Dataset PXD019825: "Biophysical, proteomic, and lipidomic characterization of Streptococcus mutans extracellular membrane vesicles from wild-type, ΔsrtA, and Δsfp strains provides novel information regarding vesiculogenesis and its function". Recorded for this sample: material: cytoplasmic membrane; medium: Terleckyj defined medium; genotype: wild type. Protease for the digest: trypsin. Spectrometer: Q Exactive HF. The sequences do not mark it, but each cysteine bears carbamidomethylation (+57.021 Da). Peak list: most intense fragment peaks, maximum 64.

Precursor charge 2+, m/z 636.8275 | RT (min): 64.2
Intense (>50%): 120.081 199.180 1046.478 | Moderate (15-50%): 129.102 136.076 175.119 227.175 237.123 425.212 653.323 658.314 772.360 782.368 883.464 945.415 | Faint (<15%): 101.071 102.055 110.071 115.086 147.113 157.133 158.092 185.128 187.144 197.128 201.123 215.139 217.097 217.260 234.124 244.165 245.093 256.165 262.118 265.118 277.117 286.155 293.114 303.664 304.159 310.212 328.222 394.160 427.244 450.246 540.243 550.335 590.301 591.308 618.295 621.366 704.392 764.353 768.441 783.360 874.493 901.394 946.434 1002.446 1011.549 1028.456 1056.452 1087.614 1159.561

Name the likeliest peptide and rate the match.
- LITYELDSYR (0.99)

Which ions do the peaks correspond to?
imm(E) = 102.06 | imm(Y) = 136.08 | y1-NH3 = 158.09 | y1 = 175.12 | internal-IT-CO = 187.14 | internal-IT-H2O = 197.13 | a2 = 199.18 | internal-IT = 215.14 | b2 = 227.18 | internal-TY-CO = 237.12 | internal-TY = 265.12 | internal-YE = 293.11 | b3-H2O = 310.21 | b3 = 328.22 | internal-TYE = 394.16 | y3 = 425.21 | y4 = 540.24 | y5 = 653.32 | y6-H2O = 764.35 | y6 = 782.37 | y8-H2O = 1028.46 | y8 = 1046.48 | y9 = 1159.56

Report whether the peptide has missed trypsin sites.
No missed sites.

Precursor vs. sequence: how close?
Against the calculated m/z of 636.8272, the error is +0.5 ppm.

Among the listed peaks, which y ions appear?
y1, y3, y4, y5, y6, y8 and y9.